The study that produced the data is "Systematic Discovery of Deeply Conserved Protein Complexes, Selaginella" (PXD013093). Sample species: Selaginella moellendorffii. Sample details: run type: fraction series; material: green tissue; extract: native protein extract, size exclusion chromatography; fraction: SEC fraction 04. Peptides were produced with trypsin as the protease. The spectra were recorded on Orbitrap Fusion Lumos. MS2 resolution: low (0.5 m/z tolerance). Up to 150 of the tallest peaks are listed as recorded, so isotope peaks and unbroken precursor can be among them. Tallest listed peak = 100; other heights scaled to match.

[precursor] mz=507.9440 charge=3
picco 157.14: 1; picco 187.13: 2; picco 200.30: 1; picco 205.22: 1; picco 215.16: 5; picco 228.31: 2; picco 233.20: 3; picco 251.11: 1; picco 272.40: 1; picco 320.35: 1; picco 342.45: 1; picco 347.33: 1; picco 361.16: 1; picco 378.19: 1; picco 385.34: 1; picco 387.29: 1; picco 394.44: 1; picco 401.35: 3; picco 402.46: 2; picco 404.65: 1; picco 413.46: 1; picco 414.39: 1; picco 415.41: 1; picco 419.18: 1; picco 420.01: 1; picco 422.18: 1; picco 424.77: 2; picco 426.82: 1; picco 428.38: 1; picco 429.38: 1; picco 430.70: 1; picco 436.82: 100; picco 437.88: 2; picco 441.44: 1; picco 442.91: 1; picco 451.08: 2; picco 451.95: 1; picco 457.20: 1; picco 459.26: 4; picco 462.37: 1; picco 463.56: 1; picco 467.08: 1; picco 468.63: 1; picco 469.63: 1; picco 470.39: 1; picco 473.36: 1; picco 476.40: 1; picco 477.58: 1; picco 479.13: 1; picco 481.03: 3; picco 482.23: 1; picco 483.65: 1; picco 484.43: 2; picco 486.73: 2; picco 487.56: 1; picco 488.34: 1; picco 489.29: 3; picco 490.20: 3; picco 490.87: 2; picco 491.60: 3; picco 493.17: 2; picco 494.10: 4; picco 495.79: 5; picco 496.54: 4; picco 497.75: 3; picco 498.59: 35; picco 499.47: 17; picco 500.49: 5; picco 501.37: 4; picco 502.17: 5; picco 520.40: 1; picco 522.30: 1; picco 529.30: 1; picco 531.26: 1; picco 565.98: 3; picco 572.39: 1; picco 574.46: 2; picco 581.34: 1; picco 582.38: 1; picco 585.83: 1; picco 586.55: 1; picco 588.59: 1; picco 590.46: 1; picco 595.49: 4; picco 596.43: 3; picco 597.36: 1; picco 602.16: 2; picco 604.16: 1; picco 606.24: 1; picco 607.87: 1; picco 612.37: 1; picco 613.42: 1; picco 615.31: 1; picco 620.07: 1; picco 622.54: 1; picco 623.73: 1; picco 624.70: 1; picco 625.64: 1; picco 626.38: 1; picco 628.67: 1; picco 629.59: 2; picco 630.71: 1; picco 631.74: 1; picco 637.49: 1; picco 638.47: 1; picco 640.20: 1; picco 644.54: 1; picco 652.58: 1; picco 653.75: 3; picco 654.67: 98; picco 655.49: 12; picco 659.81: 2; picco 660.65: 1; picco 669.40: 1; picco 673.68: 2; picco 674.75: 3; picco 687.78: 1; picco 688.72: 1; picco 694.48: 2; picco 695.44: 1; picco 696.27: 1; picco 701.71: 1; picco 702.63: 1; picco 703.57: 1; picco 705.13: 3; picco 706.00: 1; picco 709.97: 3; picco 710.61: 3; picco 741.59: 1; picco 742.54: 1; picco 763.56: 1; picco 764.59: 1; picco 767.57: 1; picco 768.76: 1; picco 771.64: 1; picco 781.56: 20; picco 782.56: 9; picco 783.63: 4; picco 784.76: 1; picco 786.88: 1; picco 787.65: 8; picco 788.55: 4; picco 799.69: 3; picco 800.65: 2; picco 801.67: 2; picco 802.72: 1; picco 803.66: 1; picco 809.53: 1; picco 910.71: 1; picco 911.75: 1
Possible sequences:
* ITPPGVHAFTPAASR, probable, 90%
Molecular formula: C69H108N20O19; Calculated monoisotopic mass: 1520.8100 Da; Backbone bonds with an ion: 3 of 14; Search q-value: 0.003; Measured neutral mass: 1520.810 Da; Order taken from the database: P3-A12, A13-R15
Marked peaks:
mz,ion
436.82,y13+++
654.67,y13++
215.16,b2
595.49,b12++
705.13,y14++
187.13,a2